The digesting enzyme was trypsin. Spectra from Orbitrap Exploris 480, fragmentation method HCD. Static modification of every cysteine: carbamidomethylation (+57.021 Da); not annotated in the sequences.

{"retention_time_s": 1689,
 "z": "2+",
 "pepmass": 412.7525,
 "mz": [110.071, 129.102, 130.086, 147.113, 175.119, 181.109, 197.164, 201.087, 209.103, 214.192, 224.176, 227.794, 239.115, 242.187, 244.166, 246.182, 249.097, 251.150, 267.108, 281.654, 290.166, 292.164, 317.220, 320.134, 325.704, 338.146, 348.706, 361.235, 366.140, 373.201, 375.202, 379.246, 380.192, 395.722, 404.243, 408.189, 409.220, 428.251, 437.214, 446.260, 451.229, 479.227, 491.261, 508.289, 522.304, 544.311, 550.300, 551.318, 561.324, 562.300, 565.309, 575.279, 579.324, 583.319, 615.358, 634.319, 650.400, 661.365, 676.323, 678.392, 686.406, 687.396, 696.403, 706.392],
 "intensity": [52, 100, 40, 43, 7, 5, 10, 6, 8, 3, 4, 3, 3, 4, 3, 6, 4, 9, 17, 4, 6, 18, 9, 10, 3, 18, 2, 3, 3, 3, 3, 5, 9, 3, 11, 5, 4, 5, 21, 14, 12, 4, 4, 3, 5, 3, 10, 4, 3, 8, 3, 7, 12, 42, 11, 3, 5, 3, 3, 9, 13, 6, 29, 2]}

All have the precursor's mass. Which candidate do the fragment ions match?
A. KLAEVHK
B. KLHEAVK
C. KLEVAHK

Answer: B
Matches among the b and y ions: 7 for A, 14 for B and 7 for C.

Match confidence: 99%
Annotated peaks: 147.113 (y1), 246.182 (y2), 317.220 (y3), 446.260 (y4), 583.319 (y5), 292.164 (y5^2+), 696.403 (y6), 348.706 (y6^2+), 242.187 (b2), 379.246 (b3), 508.289 (b4), 579.324 (b5), 290.166 (b5^2+), 678.392 (b6), 129.102 (y1-18), 130.086 (y1-17), 428.251 (y4-18), 565.309 (y5-18), 224.176 (b2-18), 361.235 (b3-18), 491.261 (b4-17), 562.300 (b5-17), 281.654 (b5-17^2+), 661.365 (b6-17), 214.192 (a2), 650.400 (a6), 404.243 (precursor-17^2+), 201.087 (internal EA), 239.115 (internal HE-28), 249.097 (internal HE-18), 251.150 (internal LH), 267.108 (internal HE), 320.134 (internal HEA-18), 338.146 (internal HEA), 380.192 (internal LHE), 437.214 (internal HEAV), 451.229 (internal LHEA), 110.071 (H immonium)